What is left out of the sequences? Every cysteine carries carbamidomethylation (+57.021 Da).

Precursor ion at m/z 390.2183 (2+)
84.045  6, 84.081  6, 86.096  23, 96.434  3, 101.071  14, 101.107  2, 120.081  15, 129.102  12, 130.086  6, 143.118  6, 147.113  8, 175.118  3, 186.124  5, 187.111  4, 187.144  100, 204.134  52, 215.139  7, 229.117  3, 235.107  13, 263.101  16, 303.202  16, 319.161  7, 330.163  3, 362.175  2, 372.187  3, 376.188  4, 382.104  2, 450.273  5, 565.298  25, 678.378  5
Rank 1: TLDFVGK
ID confidence: confident
PTMs: none
Calculated monoisotopic mass: 778.4225 Da
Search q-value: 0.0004
Protein: Trigger factor (tig, Q1LM61)
Protein positions: 177-183
Precursor neutral mass: 778.422 Da
Specificity: one end was not made by the enzyme
Residues whose order the peaks leave open: none
Fragment annotation: {"y1": 147.113, "y2": 204.134, "y3": 303.202, "y4": 450.273, "y5": 565.298, "y6": 678.378, "b2": 215.139, "b3": 330.163, "y1-H2O": 129.102, "y1-NH3": 130.086, "y2-H2O": 186.124, "y2-NH3": 187.111, "a2": 187.144, "int(LD)": 229.117, "int(DF-CO)": 235.107, "int(DF)": 263.101, "int(LDF)": 376.188, "K-NH3 immonium": 84.081, "L/I immonium": 86.096, "K immonium": 101.107, "F immonium": 120.081}

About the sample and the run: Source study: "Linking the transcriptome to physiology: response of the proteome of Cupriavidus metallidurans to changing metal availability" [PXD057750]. Taxon: Cupriavidus metallidurans CH34. Recorded for this sample: medium: Tris-buffered mineral salt medium with sodium gluconate. Proteolysis was carried out with trypsin. The instrument in this experiment was Orbitrap Exploris 480; ions were fragmented by HCD.